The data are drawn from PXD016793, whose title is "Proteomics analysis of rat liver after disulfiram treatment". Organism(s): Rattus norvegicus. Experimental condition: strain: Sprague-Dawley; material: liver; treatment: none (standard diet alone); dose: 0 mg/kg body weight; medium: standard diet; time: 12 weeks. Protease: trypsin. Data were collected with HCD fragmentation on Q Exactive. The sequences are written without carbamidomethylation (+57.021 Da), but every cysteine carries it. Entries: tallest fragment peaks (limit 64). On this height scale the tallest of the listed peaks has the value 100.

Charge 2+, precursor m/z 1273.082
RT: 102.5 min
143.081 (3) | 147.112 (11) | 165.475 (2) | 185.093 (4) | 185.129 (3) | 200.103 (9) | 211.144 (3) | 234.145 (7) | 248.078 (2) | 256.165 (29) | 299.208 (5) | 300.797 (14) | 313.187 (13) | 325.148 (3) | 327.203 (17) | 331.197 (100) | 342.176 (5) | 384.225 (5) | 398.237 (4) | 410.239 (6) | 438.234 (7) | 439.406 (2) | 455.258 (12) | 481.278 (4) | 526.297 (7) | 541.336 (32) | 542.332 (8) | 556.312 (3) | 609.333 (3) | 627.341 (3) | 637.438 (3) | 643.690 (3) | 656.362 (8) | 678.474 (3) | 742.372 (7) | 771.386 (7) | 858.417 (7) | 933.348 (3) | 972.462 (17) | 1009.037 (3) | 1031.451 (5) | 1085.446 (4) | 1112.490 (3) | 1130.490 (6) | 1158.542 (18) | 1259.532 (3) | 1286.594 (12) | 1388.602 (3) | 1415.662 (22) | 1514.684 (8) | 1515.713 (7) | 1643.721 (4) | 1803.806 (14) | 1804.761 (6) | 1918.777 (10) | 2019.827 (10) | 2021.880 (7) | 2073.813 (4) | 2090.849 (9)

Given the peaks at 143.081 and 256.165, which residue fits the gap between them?
The gap amounts to 113.084; the matching residue is leucine or isoleucine (L/I) at residue mass 113.084.

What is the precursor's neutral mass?
By the relation M = (m/z − 1.00728) × 2, M is 2544.149 Da.

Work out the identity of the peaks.
y1 +K	147.112
y2 +S	234.145
y3 +P	331.197
y5 +PI	541.336
y6 +D	656.362
y7 +D	771.386
y8 +S	858.417
y9 +N	972.462
y10 +W	1158.542
y11 +Q	1286.594
y12 +E	1415.662
y15 +CEV	1803.806
y17 +TD	2019.827
b2 +AA	143.081
b3 +L	256.165
b4 +A	327.203
b5 +Q	455.258
b6 +A	526.297
b7 +T	627.341
b8 +D	742.372
b10 +CE	1031.451
y3-H2O	313.187
b5-NH3	438.234
b7-H2O	609.333
b11-H2O	1112.490
a4	299.208
int. PS	185.093
int. AL	185.129
int. AQ	200.103
int. PI	211.144
int. ALAQ	384.225

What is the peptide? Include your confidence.
AALAQATDCEVEQWNSDDPIPSK [0.99]

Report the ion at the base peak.
m/z 331.197 = y3; the last 3 residues (PSK), charge 1+.

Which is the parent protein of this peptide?
RCG54768, isoform CRA_b (rCG_54768, A6IJ79), residues 28 to 50.